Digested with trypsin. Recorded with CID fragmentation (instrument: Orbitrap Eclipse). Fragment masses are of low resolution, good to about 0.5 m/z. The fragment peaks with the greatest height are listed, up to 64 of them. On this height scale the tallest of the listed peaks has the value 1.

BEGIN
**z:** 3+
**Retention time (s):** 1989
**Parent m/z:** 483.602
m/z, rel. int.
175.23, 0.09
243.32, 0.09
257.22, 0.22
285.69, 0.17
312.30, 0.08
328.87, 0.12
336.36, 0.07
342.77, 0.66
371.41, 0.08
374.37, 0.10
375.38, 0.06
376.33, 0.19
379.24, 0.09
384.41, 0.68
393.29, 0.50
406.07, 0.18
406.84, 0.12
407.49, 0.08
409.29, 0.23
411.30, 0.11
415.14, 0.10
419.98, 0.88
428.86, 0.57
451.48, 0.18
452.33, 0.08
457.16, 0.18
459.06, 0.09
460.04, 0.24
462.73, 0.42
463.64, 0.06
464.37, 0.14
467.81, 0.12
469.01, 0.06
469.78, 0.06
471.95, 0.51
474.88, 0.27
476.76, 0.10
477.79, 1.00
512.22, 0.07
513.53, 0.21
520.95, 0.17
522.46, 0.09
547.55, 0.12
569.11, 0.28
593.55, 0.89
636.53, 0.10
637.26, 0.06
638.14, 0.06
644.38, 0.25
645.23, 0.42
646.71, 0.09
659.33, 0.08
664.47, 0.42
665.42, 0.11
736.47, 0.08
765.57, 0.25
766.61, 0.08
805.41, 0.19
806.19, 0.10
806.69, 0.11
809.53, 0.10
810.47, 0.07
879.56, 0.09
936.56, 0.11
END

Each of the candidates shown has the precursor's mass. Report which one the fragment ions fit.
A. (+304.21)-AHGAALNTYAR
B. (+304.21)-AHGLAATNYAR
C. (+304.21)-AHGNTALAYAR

Option C: (+304.21)-AHGNTALAYAR. Matching b and y ions: 13 for A, 14 for B and 17 for C.

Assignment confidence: 98%
Assignments: [(175.23, "y1"), (409.29, "y3"), (664.47, "y6"), (765.57, "y7"), (879.56, "y8"), (936.56, "y9"), (376.33, "b1"), (513.53, "b2"), (257.22, "b2^2"), (285.69, "b3^2"), (342.77, "b4^2"), (393.29, "b5^2"), (428.86, "b6^2"), (520.95, "b8^2"), (638.14, "b10^2"), (460.04, "y9-H2O^2"), (384.41, "b5-H2O^2"), (419.98, "b6-H2O^2"), (593.55, "y5 or b9-H2O^2"), (477.79, "parent-H2O^3"), (665.42, "y6+i"), (766.61, "y7+i")]